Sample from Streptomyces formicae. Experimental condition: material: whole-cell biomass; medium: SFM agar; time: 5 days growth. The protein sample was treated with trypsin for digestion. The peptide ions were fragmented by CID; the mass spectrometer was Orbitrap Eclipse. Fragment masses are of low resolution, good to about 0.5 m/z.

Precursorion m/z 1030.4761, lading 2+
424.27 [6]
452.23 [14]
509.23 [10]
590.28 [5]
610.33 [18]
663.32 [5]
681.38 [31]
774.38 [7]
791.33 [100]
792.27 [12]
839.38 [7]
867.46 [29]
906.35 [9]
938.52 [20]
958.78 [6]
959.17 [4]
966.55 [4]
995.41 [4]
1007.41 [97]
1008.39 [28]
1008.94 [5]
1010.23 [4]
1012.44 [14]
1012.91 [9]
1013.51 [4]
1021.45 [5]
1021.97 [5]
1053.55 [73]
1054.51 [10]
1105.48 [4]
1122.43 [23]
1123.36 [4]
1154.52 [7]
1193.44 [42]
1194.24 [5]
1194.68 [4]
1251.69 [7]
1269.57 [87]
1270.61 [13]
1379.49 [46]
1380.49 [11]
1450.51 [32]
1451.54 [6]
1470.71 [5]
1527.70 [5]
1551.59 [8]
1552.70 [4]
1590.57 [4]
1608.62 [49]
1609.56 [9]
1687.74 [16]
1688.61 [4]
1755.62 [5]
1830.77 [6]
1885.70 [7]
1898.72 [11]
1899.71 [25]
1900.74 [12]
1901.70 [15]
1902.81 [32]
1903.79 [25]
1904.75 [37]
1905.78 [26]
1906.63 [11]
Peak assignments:
- y5, 590.28
- y7 +SN, 791.33
- y8 +D, 906.35
- y9 +T, 1007.41
- y10 +D, 1122.43
- y11 +A, 1193.44
- y12 +W, 1379.49
- y13 +A, 1450.51
- y14 +T, 1551.59
- y15 +G, 1608.62
- b1 +[TMTpro]-F, 452.23
- b2 +G, 509.23
- b3 +T, 610.33
- b4 +A, 681.38
- b5 +W, 867.46
- b6 +A, 938.52
- b7 +D, 1053.55
- b8 +T, 1154.52
- b9 +D, 1269.57
- b11 +SN, 1470.71
- b12 +G, 1527.70
- b13 +C[Carbamidomethyl], 1687.74
- b15 +PT, 1885.70
- y7-NH3, 774.38
- y10-NH3, 1105.48
- y15-H2O, 1590.57
- b4-H2O, 663.32
- b9-H2O, 1251.69
- a1, 424.27
- a5, 839.38
- prec-H2O(2+), 1021.45
- y7+i, 792.27
- y9+i, 1008.39
- b7+i, 1054.51
- y10+i, 1123.36
- y11+i, 1194.24
- b9+i, 1270.61
- y12+i, 1380.49
- y13+i, 1451.54
- y14+i, 1552.70
- y15+i, 1609.56
- b13+i, 1688.61
Leading candidate: [TMTpro]-FGTAWADTDSNGC[Carbamidomethyl]PTR
Estimated confidence: 99%
Molecular formula: C81[13C]7H131N23[15N]2O30S | Monoisotopic mass: 2058.9390 Da | Bonds covered: 13 of 15 | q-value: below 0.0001 | Stretches of unproven order: S10-N11, P14-T15